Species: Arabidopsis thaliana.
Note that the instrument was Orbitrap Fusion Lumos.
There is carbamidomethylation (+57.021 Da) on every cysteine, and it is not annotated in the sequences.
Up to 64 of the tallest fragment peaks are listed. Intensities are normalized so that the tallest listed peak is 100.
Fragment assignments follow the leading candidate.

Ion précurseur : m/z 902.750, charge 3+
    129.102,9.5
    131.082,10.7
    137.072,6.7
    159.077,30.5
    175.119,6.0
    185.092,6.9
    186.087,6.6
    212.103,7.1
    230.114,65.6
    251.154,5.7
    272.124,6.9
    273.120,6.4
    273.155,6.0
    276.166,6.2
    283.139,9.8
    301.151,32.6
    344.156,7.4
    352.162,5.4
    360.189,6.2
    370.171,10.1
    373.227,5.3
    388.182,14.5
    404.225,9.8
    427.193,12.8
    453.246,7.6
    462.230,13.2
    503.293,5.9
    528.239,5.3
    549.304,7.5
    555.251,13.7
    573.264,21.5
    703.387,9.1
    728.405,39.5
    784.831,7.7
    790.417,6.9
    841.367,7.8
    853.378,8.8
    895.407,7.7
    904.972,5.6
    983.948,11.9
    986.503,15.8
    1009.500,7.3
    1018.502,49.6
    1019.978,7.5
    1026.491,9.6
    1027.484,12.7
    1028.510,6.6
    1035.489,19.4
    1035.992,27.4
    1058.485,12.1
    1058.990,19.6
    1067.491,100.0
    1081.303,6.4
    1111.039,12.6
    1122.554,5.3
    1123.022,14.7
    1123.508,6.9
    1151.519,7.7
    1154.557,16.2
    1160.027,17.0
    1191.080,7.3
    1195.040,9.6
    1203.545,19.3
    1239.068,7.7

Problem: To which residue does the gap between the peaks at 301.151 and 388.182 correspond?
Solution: Observed difference: 87.031. Matching residue: serine (S). Residue mass: 87.032.

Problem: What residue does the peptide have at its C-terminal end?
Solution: Arginine, R.

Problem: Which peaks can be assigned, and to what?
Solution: y1 +R at 175.119, y2 +T at 276.166, y3 +Q at 404.225, y4 +V at 503.293, y6 +PQ at 728.405, y7 +S[Phospho] at 895.407, y14^2 at 784.831, y15^2 +L at 841.367, y20^2 at 1067.491, y22^2 +GQ at 1160.027, y23^2 +S at 1203.545, y24^2 +A at 1239.068, b2 +SA at 159.077, b3 +A at 230.114, b4 +A at 301.151, b5 +S at 388.182, b7 +GQ at 573.264, y20-H3PO4^2 at 1018.502, y20-CH4SO^2 at 1035.489, y22-H3PO4^2 at 1111.039, y22-NH3^2 at 1151.519, y23-H3PO4^2 at 1154.557, y23-NH3^2 at 1195.040, b3-H2O at 212.103, b4-H2O at 283.139, b5-H2O at 370.171, b6-H2O at 427.193, b7-H2O at 555.251, a2 at 131.082, a4 at 273.155, a5 at 360.189, int. GQ at 186.087, int. LH at 251.154, int. SGQ at 273.120, int. ASGQ at 344.156, int. PQVQ at 453.246, y20-CH4SO^2 M+1 at 1035.992

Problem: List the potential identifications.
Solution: SAAASGQPAGQVLHSTSGGM[Oxidation]S[Phospho]PQVQTR
Chance of being right: 98%

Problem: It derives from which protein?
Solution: Transcriptional corepressor LEUNIG (LUG, Q9FUY2), residues 262 to 288.

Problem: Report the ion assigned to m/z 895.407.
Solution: The m/z 895.407 peak is y7, meaning the last 7 residues (SPQVQTR), charge 1+.

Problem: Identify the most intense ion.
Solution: m/z 1067.491 is labelled y20^2, which refers to the last 20 residues (PAGQVLHSTSGGMSPQVQTR), charge 2+.